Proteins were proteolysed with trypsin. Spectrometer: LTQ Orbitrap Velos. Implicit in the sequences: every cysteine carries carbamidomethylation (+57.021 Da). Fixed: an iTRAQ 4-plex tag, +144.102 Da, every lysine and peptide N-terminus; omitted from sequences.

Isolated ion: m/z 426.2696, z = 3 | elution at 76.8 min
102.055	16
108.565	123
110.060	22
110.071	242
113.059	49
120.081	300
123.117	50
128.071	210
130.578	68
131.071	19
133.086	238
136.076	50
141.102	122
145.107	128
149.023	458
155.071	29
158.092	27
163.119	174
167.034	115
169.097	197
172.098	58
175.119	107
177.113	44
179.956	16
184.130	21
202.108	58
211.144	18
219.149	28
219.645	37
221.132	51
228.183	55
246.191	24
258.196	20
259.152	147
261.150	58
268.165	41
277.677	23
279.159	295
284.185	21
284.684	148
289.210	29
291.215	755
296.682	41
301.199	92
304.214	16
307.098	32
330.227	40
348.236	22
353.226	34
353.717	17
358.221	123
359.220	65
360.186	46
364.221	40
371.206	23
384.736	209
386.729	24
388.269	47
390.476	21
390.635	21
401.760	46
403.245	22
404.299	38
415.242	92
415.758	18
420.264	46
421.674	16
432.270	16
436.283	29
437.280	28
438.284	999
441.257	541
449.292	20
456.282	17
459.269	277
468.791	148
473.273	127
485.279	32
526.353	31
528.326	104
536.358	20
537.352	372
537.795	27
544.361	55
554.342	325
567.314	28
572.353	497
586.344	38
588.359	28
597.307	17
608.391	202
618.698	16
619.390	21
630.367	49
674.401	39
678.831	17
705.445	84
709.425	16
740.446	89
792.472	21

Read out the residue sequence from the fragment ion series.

At charge 3+, a precursor m/z of 426.2696 gives a neutral mass of 1275.787 Da.

y series, C-terminal end first, starting from the mass of water plus a proton (19.018):
y1 291.215: +272.197 = K(+144.10)
y2 438.284: +147.069 = F
y3 537.352: +99.068 = V
y4 608.391: +71.039 = A
y5 705.445: +97.054 = P
Interval from the last y ion to the full peptide (MH+): 571.35 = a gap of unknown composition

The b series is read from the N-terminus and starts from a proton (1.007):
b1 259.152: +258.145 = N with the terminal +144.10
b2 358.221: +99.069 = V
b3 459.269: +101.048 = T
b4 572.353: +113.084 = L/I
b6 740.446: +168.093 = maybe A + P; order not shown
Delta mass, final b ion to full peptide (MH+ minus water): 518.34 = a gap of unknown composition

The spectrum matches NVTLPAVFK, whose calculated mass is 1275.779 Da. The mass differences alone cannot distinguish L from I.

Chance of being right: 90%
Explained peaks: 120.08 is Imm-F; 141.10 is internal PA-CO; 169.10 is internal PA; 211.14 is internal LP; 219.65 is y2 2+; 259.15 is b1; 268.17 is internal PAV; 291.22 is y1; 330.23 is a2; 353.23 is y5 2+; 358.22 is b2; 420.26 is precursor-H2O 3+; 438.28 is y2; 441.26 is b3-H2O; 459.27 is b3; 537.35 is y3; 544.36 is a4; 554.34 is b4-H2O; 572.35 is b4; 608.39 is y4; 705.45 is y5; 740.45 is b6